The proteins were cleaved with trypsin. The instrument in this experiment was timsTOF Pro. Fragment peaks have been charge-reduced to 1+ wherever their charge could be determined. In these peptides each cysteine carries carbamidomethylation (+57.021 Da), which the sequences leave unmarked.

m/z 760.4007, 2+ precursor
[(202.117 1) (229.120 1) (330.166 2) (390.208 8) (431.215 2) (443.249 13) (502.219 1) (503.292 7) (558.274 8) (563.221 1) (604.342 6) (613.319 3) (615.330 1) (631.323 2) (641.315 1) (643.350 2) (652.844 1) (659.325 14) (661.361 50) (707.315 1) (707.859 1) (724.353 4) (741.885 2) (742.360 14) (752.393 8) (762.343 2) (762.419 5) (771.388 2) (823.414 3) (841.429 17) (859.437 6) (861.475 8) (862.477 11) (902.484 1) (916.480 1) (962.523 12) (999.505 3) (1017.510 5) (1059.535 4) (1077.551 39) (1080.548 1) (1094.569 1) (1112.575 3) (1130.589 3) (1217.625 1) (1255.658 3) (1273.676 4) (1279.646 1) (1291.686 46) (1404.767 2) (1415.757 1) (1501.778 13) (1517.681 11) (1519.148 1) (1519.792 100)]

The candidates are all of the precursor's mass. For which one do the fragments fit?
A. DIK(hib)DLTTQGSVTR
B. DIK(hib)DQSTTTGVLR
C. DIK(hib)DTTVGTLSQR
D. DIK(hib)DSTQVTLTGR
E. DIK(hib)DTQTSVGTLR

DIK(hib)DTTVGTLSQR, choice C.

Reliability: strong
Fragment matches: prec 1519.792, y6 661.361, y11 1291.686, y10 1077.551, b7-H2O 841.429, b5 659.325, b6-H2O 742.360, b3 443.249, y9 962.523, y3 390.208, b4 558.274, y8 861.475, y4 503.292, y5 604.342, b7 859.437, b9 1017.510, y10-H2O 1059.535, y11-H2O 1273.676, b10-H2O 1112.575, b9-H2O 999.505, b10 1130.589, y12 1404.767, int(K(hib)D) 330.166, y6-H2O 643.350, int(K(hib)DT) 431.215, b5-H2O 641.315, b11 1217.625, b2 229.120